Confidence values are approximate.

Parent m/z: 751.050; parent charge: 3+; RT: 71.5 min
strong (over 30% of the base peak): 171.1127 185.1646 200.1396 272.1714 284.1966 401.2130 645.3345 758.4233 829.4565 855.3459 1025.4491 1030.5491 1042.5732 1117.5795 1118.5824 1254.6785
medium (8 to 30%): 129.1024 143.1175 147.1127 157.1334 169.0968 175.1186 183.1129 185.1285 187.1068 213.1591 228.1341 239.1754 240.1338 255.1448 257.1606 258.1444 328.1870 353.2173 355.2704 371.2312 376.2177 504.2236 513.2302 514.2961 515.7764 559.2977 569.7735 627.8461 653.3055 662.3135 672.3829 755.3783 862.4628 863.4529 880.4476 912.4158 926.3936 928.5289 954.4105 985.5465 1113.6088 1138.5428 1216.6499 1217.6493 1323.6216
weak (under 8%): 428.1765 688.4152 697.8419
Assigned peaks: y(1) 175.1186 | y(2) 272.1714 | y(3) 401.2130 | y(4) 514.2961 | y(5) 645.3345 | y(6) 758.4233 | y(7) 829.4565 | y(8) 928.5289 | y(9) 985.5465 | y(10) 1042.5732 | y(11) 1113.6088 | b(8) 855.3459 | b(8)^2 428.1765 | b(9) 954.4105 | b(10) 1025.4491 | b(10)^2 513.2302 | b(11) 1138.5428 | b(11)^2 569.7735 | b(14) 1323.6216 | b(14)^2 662.3135 | y(2)-17 255.1448 | b(2)-18 183.1129 | b(10)-18^2 504.2236 | VA-28 internal 143.1175 | AL-28 internal 157.1334 | VA internal 171.1127 | AL internal 185.1285 | GVA internal 228.1341 | VAL internal 284.1966
Assignment: SLHEGESDVALAGGVALMLEPR (prob. 99%)
Modifications: none | Molecular formula: C96H159N27O33S | Explained intensity: 54% | Protein's organism: Mycobacterium tuberculosis | Residues the ladder does not order: S1-D8

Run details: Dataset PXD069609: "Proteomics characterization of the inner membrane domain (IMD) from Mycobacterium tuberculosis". Sample organism: Mycobacterium tuberculosis TBR27. Recorded for this sample: material: inner membrane domain fraction; medium: Middlebrook 7H9 with OADC. Digestion enzyme: trypsin. Acquired on Q Exactive.